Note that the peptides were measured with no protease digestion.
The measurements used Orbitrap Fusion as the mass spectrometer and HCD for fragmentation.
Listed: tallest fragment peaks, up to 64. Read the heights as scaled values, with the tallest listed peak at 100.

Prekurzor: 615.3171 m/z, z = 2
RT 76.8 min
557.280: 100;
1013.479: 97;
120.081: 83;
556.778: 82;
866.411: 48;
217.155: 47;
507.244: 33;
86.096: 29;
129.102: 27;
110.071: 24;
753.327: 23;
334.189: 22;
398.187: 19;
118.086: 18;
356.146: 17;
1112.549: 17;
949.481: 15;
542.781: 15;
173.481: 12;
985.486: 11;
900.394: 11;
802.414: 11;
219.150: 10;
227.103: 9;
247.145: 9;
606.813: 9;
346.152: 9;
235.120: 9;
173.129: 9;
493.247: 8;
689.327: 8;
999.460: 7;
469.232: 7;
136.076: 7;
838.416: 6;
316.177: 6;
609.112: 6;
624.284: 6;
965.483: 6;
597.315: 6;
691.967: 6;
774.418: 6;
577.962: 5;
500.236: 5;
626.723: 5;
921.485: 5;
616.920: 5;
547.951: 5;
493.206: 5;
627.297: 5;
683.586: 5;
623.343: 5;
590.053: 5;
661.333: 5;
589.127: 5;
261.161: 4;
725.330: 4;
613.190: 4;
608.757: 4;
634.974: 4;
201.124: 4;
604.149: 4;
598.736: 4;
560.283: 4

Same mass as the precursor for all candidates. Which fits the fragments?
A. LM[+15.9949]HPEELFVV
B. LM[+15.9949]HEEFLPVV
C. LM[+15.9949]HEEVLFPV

Selected: A, LM[+15.9949]HPEELFVV.

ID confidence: high
Fragment assignments:
- 86.096: imm L/I
- 110.071: imm H
- 118.086: y1
- 120.081: imm F
- 217.155: y2
- 219.150: FV-28 internal
- 227.103: PE internal
- 235.120: HP internal
- 247.145: FV internal
- 261.161: LF internal
- 334.189: b3-64
- 356.146: PEE internal
- 398.187: b3
- 469.232: PEEL internal
- 493.206: HPEE internal
- 507.244: b8(2+)
- 556.778: b9(2+)
- 557.280: b9(2+) iso1
- 560.283: b5-64
- 624.284: b5
- 689.327: b6-64
- 725.330: a6
- 753.327: b6
- 802.414: b7-64
- 838.416: a7
- 866.411: b7
- 949.481: b8-64
- 985.486: a8
- 1013.479: b8
- 1112.549: b9